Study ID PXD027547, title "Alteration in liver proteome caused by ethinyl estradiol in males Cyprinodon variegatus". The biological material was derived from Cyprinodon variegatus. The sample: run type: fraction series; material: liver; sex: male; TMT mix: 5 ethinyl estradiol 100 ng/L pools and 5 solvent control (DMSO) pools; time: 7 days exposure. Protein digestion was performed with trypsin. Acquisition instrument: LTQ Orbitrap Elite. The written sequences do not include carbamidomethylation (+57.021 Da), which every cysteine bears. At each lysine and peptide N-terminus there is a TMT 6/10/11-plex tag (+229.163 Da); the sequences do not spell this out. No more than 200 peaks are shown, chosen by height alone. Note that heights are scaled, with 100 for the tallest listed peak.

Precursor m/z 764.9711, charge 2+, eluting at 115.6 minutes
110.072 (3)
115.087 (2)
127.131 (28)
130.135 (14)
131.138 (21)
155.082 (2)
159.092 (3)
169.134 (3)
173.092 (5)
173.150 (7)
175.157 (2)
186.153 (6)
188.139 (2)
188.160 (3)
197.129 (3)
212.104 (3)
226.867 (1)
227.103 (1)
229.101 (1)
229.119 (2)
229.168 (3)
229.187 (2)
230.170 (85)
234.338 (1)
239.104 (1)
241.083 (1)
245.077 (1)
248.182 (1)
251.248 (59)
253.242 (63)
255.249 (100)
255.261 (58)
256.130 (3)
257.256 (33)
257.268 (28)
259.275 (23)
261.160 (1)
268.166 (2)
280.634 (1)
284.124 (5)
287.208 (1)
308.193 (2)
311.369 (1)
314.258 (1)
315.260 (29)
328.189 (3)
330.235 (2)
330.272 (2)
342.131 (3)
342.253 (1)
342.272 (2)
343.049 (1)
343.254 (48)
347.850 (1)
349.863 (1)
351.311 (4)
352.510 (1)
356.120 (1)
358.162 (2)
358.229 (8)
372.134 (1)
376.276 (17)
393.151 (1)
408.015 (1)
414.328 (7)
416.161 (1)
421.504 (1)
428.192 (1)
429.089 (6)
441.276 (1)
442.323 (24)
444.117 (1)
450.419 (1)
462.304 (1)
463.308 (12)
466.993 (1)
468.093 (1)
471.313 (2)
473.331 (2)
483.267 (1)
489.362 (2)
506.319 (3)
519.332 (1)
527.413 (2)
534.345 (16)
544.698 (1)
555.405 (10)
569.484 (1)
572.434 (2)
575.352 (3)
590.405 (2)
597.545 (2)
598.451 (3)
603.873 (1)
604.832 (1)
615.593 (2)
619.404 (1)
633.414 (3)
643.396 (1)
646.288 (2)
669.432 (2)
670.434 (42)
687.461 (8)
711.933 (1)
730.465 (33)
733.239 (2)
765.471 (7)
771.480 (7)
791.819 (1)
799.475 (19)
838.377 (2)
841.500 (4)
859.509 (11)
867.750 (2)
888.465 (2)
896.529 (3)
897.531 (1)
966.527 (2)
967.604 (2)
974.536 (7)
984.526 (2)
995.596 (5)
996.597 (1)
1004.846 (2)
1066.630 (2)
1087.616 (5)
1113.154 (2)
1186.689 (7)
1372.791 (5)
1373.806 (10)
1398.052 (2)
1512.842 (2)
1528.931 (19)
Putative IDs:
1. LVLDEPVASK | 99%
Modified residues: only the fixed ones
Elemental formula: C64[13C]8H123N13[15N]2O20
Mass error: -0.1 ppm
Share of listed intensity explained: 46%
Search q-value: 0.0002
Protein match: Anamorsin (CIAPIN1, A0A3Q2G0S1)
Location: 93-102
Organism: Cyprinodon variegatus
Observed mass: 1527.928 Da
Peak annotations:
* 127.131 = tag reporter
* 130.135 = tag reporter
* 131.138 = tag reporter
* 230.170 = cleaved tag
* 268.166 = PVA internal
* 315.260 = a1
* 328.189 = VLD internal
* 342.131 = DEP internal
* 343.254 = b1
* 358.162 = LDE internal
* 376.276 = y1
* 414.328 = a2
* 442.323 = b2
* 463.308 = y2
* 527.413 = a3
* 534.345 = y3
* 555.405 = b3
* 633.414 = y4
* 670.434 = b4
* 730.465 = y5
* 771.480 = a5
* 799.475 = b5
* 841.500 = y6-H2O
* 859.509 = y6
* 896.529 = b6
* 897.531 = b6 M+1
* 967.604 = a7
* 974.536 = y7
* 995.596 = b7
* 996.597 = b7 M+1
* 1066.630 = b8
* 1087.616 = y8
* 1186.689 = y9
* 1528.931 = prec